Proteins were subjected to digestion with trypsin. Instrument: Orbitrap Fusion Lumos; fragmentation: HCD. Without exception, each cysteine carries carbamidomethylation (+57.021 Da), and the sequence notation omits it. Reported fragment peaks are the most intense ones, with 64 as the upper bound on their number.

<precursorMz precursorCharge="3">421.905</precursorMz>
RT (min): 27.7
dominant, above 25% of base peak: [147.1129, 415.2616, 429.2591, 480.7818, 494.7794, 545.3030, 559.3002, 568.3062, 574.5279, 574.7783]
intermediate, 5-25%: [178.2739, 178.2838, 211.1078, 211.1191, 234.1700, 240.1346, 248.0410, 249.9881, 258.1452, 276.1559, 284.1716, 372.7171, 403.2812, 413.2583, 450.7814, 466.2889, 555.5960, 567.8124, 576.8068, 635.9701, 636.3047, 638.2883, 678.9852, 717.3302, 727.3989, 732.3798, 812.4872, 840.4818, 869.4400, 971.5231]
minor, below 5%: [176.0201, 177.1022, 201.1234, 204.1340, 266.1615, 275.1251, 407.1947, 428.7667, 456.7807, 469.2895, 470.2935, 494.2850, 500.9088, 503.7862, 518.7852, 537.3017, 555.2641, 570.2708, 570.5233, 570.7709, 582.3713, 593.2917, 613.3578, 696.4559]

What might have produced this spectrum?
* ARVRFNLMEK - secure

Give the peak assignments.
- y1, 147.1129
- b2-NH3, 211.1191
- y2-H2O, 258.1452
- y2, 276.1559
- b6 2+, 372.7171
- y3, 407.1947
- b7 2+, 429.2591
- b4-NH3, 466.2889
- b8 2+, 494.7794
- y8 2+, 518.7852
- b9 2+, 559.3002
- b5-NH3, 613.3578
- b6-NH3, 727.3989
- b7-NH3, 840.4818
- b8-NH3, 971.5231

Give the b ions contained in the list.
b6, b7, b8 and b9.

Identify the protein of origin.
Splicing factor 3B subunit 5 (SF3B5, Q9BWJ5, Homo sapiens), residues 62 to 71 (not unique: other genes encoding it, 1).